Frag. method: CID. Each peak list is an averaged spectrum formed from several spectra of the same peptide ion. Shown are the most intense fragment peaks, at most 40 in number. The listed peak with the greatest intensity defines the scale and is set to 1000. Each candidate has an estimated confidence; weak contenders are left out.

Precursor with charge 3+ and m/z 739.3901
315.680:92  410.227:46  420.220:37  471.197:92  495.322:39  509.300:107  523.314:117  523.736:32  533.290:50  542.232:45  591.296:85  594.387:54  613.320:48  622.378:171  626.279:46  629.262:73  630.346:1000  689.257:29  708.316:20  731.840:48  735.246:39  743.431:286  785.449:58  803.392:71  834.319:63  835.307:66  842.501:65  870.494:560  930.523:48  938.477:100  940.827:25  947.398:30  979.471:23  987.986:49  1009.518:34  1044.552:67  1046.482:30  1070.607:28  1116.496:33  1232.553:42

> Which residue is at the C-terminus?
Arginine, symbol R.

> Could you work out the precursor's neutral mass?
That works out to 2215.148 Da: (m/z − 1.00728) × 3.

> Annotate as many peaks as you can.
315.680 → y6 2+
410.227 → b5
420.220 → y4
495.322 → a6
523.314 → b6
533.290 → y5
594.387 → a7
613.320 → y6-NH3
622.378 → b7
630.346 → y6
743.431 → y7
785.449 → b8
842.501 → y8
979.471 → y19-NH3 2+
987.986 → y19 2+
1044.552 → b11

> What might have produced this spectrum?
1. AGIPALVYSGDQDSVIPLTGSR [very high, 99%]

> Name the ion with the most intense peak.
For m/z 630.346, the assignment is y6: the last 6 residues (PLTGSR), charge 1+.

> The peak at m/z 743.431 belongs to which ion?
The ion at m/z 743.431 is y7, corresponding to the last 7 residues (IPLTGSR), charge 1+.